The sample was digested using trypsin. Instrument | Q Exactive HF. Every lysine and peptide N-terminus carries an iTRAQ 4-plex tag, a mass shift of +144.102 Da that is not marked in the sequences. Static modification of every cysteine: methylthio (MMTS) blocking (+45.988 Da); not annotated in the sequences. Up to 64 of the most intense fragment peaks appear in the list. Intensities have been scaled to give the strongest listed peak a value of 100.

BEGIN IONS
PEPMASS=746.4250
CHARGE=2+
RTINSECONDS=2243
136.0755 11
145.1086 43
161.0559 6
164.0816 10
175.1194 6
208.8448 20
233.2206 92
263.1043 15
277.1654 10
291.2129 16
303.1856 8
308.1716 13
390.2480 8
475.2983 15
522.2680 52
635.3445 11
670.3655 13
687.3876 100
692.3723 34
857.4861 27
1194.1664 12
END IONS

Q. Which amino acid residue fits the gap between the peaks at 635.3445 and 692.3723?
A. Between the peaks lies a gap of 57.0278, matching glycine (G), for which the residue mass is 57.0215.

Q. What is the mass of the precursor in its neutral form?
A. 1490.835 Da, from (m/z − 1.00728) × 2.

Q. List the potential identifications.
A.
* YVDIGIPANNK (99%)

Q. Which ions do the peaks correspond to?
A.
ion	m/z
Imm-Y	136.0755
intact tag	145.1086
y(1)	291.2129
b(1)	308.1716
b(3)	522.2680
b(4)	635.3445
y(5)-NH3	670.3655
y(5)	687.3876
b(5)	692.3723
y(7)	857.4861

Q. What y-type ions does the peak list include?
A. y1, y5 and y7.

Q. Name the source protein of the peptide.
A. Small ribosomal subunit protein uS2 (TRITD_4Bv1G173540, A0A9R0T9D0, Triticum turgidum), residues 160 to 170 (other genes whose proteins hold it: 7).

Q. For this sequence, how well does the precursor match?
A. From the calculated m/z, 746.4241, an error of +1.2 ppm follows.

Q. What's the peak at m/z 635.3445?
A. The m/z 635.3445 peak is b(4), meaning the first 4 residues (YVDI), charge 1+.